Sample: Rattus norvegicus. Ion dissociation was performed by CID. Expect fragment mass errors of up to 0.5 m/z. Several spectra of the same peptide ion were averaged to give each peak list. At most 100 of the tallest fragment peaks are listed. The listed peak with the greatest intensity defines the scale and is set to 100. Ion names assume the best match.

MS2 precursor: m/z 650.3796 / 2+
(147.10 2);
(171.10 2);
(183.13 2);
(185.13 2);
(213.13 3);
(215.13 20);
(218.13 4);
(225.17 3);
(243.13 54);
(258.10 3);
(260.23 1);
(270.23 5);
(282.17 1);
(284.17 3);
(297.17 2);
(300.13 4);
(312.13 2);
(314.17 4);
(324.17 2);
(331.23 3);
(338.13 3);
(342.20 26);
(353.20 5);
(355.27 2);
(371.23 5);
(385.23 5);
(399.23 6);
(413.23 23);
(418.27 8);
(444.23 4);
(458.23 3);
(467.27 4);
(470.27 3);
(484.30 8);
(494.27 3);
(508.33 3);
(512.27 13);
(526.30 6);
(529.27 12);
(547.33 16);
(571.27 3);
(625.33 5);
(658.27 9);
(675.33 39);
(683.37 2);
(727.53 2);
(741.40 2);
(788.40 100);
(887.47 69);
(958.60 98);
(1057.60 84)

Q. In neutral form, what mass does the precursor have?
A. Applying (m/z − 1.00728) × 2 yields 1298.745 Da.

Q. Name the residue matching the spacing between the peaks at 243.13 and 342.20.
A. For a gap of 99.07, the match is valine (V), with residue mass 99.07.

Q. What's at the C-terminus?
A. That is lysine (K).

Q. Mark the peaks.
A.
  147.10 y1
  218.13 y2
  331.23 y3
  418.27 y4
  547.33 y5
  675.33 y6
  338.13 y6(2+)
  788.40 y7
  887.47 y8
  444.23 y8(2+)
  958.60 y9
  1057.60 y10
  243.13 b2
  342.20 b3
  413.23 b4
  512.27 b5
  625.33 b6
  658.27 y6-17
  225.17 b2-18
  324.17 b3-18
  494.27 b5-18
  215.13 a2
  385.23 a4
  484.30 a5
  529.27 y5-18 or y10(2+)

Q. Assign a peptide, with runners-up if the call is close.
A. LEVAVLQESIAK [99%]

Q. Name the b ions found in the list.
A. b2, b3, b4, b5 and b6.

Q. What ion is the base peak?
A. At m/z 788.40 the ion is y7, which denotes the last 7 residues (LQESIAK), charge 1+.

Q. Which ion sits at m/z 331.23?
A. The m/z 331.23 peak is y3, meaning the last 3 residues (IAK), charge 1+.